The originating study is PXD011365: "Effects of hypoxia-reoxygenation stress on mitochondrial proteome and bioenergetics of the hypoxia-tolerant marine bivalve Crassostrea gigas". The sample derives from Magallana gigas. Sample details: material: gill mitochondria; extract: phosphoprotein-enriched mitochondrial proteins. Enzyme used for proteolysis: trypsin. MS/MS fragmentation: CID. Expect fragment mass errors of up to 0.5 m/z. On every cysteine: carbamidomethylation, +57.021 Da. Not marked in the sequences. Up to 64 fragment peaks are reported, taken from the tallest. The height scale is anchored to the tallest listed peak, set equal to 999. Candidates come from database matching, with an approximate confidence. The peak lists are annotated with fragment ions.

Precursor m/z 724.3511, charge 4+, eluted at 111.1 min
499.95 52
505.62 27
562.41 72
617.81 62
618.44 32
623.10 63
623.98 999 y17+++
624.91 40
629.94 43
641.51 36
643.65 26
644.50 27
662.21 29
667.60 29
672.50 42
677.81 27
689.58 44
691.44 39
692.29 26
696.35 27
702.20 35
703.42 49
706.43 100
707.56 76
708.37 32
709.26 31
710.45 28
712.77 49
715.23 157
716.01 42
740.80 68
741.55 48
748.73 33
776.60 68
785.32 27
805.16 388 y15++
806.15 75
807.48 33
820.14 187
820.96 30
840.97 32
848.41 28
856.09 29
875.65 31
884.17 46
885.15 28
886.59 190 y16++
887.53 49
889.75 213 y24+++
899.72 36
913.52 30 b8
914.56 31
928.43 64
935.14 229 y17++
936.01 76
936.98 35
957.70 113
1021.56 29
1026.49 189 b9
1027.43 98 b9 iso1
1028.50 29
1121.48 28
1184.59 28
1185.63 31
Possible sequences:
- IDFVAHDDLPYGAGNTEDIYQGLKDK (confidence 90%)
Formula: C129H192N32O44 | Matched intensity: 47% | Bonds covered: 5 of 25 | Order taken from the database: I1-D2, F3-D8, G12-K26